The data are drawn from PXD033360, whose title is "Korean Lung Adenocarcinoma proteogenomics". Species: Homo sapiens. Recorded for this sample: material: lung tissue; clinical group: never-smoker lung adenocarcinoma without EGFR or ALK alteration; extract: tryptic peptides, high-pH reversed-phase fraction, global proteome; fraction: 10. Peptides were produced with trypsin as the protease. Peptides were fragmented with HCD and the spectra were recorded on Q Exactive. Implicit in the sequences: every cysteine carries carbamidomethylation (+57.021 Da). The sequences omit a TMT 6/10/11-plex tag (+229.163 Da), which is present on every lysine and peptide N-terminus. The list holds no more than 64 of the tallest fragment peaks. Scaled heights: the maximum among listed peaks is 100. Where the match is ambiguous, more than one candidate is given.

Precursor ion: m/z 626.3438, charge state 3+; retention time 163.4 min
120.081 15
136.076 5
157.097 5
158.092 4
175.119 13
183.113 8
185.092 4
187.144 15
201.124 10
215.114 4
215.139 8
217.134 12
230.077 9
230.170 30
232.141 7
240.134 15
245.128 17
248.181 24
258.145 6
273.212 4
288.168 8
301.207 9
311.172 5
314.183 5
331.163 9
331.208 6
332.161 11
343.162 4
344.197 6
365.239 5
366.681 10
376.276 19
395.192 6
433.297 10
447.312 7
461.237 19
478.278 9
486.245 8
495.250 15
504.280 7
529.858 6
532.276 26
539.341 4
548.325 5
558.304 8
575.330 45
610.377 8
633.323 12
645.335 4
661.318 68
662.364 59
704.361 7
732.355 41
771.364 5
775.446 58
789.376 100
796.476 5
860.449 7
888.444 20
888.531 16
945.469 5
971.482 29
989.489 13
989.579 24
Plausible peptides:
1. ACAEAGVTLISPFVGR (0.99)
Modifications: only the fixed ones
Theoretical neutral mass: 1876.0080 Da
Mass error: +0.9 ppm
Explained intensity: 82%
Bond coverage: 15 of 15
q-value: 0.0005
From protein: Transaldolase (TALDO1, P37837)
Taxon: Homo sapiens
Peptide ends: one end was not made by the enzyme
Residues the ladder does not order: none
What each peak is:
120.081  Imm-F
157.097  int GV
158.092  y1-NH3
175.119  y1
183.113  int VT-H2O
185.092  int SP
187.144  int TL-CO
201.124  int VT
215.114  y2-NH3
215.139  int TL
217.134  int PF-CO
230.170  intact tag
232.141  y2
240.134  int GVT-H2O
245.128  int PF
258.145  int GVT
273.212  a1
288.168  y5(2+)
301.207  b1
314.183  y3-NH3
331.208  y3
332.161  int SPF
344.197  int PFV
461.237  b2
478.278  y4
504.280  a3
532.276  b3
558.304  y5-NH3
575.330  y5
633.323  a4
645.335  y6-NH3
661.318  b4
662.364  y6
704.361  a5
732.355  b5
771.364  b6-H2O
775.446  y7
789.376  b6
860.449  a7
888.444  b7
888.531  y8
971.482  b8-H2O
989.489  b8
989.579  y9